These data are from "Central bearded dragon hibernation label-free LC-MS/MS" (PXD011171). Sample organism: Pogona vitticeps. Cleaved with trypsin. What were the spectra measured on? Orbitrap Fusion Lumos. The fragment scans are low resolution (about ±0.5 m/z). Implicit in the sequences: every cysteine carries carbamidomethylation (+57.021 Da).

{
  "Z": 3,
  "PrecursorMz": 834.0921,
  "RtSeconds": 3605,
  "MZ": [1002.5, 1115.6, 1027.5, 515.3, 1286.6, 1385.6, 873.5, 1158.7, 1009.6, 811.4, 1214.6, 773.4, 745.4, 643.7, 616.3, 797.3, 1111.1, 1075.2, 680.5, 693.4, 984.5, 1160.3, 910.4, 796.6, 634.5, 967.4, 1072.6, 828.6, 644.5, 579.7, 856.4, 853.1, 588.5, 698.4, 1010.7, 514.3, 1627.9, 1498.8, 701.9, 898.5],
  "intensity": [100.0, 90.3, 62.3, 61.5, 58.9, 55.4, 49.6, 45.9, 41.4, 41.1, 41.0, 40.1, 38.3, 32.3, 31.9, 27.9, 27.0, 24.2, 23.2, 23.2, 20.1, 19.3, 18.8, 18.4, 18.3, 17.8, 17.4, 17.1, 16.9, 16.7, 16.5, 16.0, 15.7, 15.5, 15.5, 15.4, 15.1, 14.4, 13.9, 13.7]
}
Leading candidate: SSISHSVLSEMQVIEQETPVTAK (almost certain)
PTMs: none
Calculated mass: 2499.2527 Da
Backbone bonds with an ion: 12 of 22
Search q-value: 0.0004
Protein match: ADP-ribosylation factor GTPase-activating protein 2 (ARFGAP2, A0A6J0U4D5)
Residues whose order the peaks leave open: S1-V7, P19-K23
What each peak is: y5 = 515.3, y6 +T = 616.3, y7 +E = 745.4, y8 +Q = 873.5, y9 +E = 1002.5, y10 +I = 1115.6, y11 +V = 1214.6, b7 = 698.4, b8 +L = 811.4, b9 +S = 898.5, b10 +E = 1027.5, b10++ = 514.3, b11++ +M = 579.7, b12 +Q = 1286.6, b12++ = 643.7, b13 +V = 1385.6, b13++ = 693.4, b14 +I = 1498.8, b15 +E = 1627.9, y8-NH3 = 856.4, b10-H2O = 1009.6, b18-H2O++ or y9-H2O = 984.5, b10-H2O iso1 = 1010.7